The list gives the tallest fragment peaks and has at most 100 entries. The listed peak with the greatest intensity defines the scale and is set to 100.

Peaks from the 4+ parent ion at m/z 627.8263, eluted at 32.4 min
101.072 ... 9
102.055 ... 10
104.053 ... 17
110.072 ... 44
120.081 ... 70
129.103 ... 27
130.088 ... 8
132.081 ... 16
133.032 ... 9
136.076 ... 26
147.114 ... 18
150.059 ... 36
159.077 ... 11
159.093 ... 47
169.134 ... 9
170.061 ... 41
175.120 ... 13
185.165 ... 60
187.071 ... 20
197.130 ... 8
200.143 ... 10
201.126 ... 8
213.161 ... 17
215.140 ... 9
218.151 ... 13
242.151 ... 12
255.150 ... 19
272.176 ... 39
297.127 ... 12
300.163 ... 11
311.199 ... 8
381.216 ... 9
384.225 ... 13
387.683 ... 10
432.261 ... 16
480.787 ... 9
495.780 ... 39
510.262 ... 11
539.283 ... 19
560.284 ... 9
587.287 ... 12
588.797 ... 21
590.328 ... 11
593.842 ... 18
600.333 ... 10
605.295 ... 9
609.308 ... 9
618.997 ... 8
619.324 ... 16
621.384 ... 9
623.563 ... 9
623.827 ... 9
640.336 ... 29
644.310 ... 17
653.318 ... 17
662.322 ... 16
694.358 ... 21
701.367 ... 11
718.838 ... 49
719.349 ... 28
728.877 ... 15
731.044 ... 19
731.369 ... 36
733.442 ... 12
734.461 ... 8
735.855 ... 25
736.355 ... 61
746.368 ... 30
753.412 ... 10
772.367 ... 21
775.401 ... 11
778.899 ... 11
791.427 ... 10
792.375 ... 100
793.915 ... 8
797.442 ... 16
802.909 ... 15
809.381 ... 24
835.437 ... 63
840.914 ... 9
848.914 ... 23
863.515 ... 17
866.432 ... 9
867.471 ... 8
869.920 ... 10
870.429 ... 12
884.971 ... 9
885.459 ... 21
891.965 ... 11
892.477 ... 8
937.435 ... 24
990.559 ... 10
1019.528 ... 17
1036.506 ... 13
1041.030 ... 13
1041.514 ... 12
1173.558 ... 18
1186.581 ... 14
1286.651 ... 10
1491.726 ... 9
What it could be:
  WLQPEHLIPAHGDFNLTSAYAK (very high, 99%)
Chemical formula: C117H170N30O32 | Calculated monoisotopic mass: 2507.2597 Da | Matched intensity: 31% | From protein: Ribonuclease J (rnj, Q6M173) | Taxon: Methanococcus maripaludis | Neutral mass: 2507.276 Da | Order not shown by the fragments: W1-Q3, P4-E5, H6-L7, P9-A10, G12-F14, S18-A19
Fragment matches: immonium Q (101.072), immonium E (102.055), immonium H (110.072), immonium F (120.081), y1-H2O (129.103), y1-NH3 (130.088), immonium Y (136.076), y1 (147.114), immonium W (159.093), y2-NH3 (201.126), y2 (218.151), a2 (272.176), y3 (381.216), b6-NH3++ (387.683), y5 (539.283), int. PEHLI (590.328), y17+++ (618.997), p-NH3++++ (623.563), y6 (640.336), y12-H2O++ (653.318), y12++ (662.322), y19+++ (694.358), y14++ (746.368), y7 (753.412), y15-H2O++ (793.915), y15++ (802.909), y8 (867.471), b15-NH3++ (869.920), b15-NH3++ 13C (870.429), y19++ (1041.030), y11 (1186.581), y14 (1491.726)

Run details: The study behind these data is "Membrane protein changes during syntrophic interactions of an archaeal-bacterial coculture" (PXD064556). The study covers Nitratidesulfovibrio vulgaris str. Hildenborough and Methanococcus maripaludis S2. Peptides were generated by digestion with trypsin. The peptide ions were fragmented by HCD; the mass spectrometer was Orbitrap Exploris 480.